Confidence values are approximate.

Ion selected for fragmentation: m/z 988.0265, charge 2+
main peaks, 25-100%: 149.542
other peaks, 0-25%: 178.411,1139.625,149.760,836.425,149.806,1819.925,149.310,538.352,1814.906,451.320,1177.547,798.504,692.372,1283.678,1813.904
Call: [+304.2071]-C[+57.0215]NLGSPEDFLSK[+304.2071]
Confidence: 0.90
PTMs: a TMTpro tag on the N-terminus, carbamidomethylation on C1 and a TMTpro tag on K12
Formula: C74[13C]14H141N17[15N]4O27S
Calculated monoisotopic mass: 1974.0378 Da
Explained intensity: 9%
Cleavages seen: 5 of 11
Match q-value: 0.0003
Taxon: Homo sapiens
Precursor neutral mass: 1974.038 Da
Order not shown by the fragments: C1-L3, G4-S5, P6-D8, F9-L10
Marked peaks: y1 +K[+304.2071] (451.320) | y2 +S (538.352) | y4 +FL (798.504) | y7 +PED (1139.625) | y9 +GS (1283.678) | b3 +[+304.2071]-C[+57.0215]NL (692.372) | b5 +GS (836.425) | b8 +PED (1177.547)

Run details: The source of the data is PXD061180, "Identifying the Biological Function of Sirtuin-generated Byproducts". Sampled organism(s): Homo sapiens. Sample conditions: strain: HCT116; material: cell lysate; extract: soluble fraction after 48-58 °C heat gradient; multiplexed treatments: water control, O-acetyl-ADP-ribose, ADP-ribose, nicotinamide, NAD, AMP (1 mM each). Proteins were cut into peptides with trypsin. Instrument: Orbitrap Fusion Lumos (fragmentation by HCD).